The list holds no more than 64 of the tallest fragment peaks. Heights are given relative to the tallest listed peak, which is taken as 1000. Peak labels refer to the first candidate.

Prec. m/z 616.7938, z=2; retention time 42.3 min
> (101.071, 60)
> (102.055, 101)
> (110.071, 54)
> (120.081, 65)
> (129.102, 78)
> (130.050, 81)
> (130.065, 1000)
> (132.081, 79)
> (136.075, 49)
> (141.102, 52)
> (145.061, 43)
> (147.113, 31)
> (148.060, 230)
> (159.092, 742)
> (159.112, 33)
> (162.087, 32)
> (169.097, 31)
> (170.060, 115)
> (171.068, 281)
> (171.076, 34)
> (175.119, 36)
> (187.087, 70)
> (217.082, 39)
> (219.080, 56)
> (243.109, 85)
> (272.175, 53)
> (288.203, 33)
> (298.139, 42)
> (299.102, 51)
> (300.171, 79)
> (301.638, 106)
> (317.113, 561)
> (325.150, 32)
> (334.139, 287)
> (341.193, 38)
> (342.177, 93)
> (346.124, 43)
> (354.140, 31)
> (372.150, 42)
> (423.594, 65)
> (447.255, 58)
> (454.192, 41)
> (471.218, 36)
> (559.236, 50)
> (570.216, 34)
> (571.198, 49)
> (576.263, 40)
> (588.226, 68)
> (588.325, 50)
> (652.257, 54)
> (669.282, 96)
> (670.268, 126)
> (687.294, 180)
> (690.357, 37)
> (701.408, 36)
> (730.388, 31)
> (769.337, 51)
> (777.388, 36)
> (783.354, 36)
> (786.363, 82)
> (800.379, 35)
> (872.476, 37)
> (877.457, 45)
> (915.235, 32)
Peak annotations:
immonium W: 159.092
y1: 175.119
a2: 219.080
y4: 588.325
y5: 701.408
y7: 872.476
Possible identities:
1. DMNGNIINWR (0.90)
PTMs: none | Elemental formula: C52H81N17O16S | Calculated monoisotopic mass: 1231.5768 Da | Precursor mass error: -3.0 ppm | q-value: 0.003 | Order not shown by the fragments: D1-N3, G4-N5, I7-W9

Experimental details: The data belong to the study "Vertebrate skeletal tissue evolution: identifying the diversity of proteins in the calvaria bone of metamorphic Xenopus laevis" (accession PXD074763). organism=Xenopus laevis. Sample details: material: calvaria bone (frontoparietal); time: stage NF60 (metamorphic tadpole). Proteolysis: trypsin. MS2 spectra: HCD, acquired on Q Exactive HF-X.